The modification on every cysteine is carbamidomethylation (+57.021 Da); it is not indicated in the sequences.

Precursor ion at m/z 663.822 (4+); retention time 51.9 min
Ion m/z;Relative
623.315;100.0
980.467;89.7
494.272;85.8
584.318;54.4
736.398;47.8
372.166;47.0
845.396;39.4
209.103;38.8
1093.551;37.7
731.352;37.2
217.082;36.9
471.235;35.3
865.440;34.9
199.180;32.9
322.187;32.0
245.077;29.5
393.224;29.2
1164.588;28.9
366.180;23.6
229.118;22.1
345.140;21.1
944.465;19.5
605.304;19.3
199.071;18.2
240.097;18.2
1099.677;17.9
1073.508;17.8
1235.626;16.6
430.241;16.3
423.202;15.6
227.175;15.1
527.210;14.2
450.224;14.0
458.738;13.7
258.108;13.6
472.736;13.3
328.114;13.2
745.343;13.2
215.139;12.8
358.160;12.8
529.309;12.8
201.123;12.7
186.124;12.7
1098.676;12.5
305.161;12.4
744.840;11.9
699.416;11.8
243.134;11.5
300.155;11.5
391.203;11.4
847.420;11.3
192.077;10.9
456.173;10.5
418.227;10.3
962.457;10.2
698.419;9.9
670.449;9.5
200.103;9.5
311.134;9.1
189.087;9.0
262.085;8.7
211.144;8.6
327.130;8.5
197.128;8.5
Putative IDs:
1. AHYVLM(+15.99)NVESEQAAIDELETAFR | 99%
Calculated mass: 2651.2537 Da | Share of listed intensity explained: 80% | Cleavages seen: 18 of 22 | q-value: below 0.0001 | Neutral mass: 2651.259 Da | Order not fixed by the main ion series: A1-H2, S10-Q12, F22-R23
Matched peaks: {"322.187": "y2", "393.224": "y3", "494.272": "y4", "623.315": "y5", "736.398": "y6", "865.440": "y7", "980.467": "y8", "1093.551": "y9", "1164.588": "y10", "1235.626": "y11", "209.103": "b2", "372.166": "b3", "471.235": "b4", "584.318": "b5", "731.352": "b6", "366.180": "b6++", "845.396": "b7", "423.202": "b7++", "944.465": "b8", "472.736": "b8++", "1073.508": "b9", "744.840": "b13++", "305.161": "y2-NH3", "605.304": "y5-H2O", "962.457": "y8-H2O", "189.087": "internal-ES-CO", "199.071": "internal-ES-H2O", "200.103": "internal-QA", "201.123": "internal-VE-CO", "215.139": "internal-EL-CO", "217.082": "internal-ES", "229.118": "internal-VE", "240.097": "internal-EQ-H2O", "243.134": "internal-EL", "245.077": "internal-DE", "258.108": "internal-EQ", "262.085": "internal-M(+15.99)N", "300.155": "internal-AID", "327.130": "internal-SEQ-H2O", "345.140": "internal-SEQ", "358.160": "internal-IDE", "745.343": "b13++ M+1"}

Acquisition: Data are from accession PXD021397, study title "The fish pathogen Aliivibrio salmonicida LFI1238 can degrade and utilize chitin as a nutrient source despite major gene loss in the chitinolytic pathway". Sample source (organism): Aliivibrio salmonicida LFI1238. Experimental condition: strain: LFI1238; medium: minimal medium with 1% beta-chitin as sole carbon source; time: mid-exponential phase. The proteins underwent trypsin digestion. The instrument was Q Exactive, and the fragmentation method was HCD.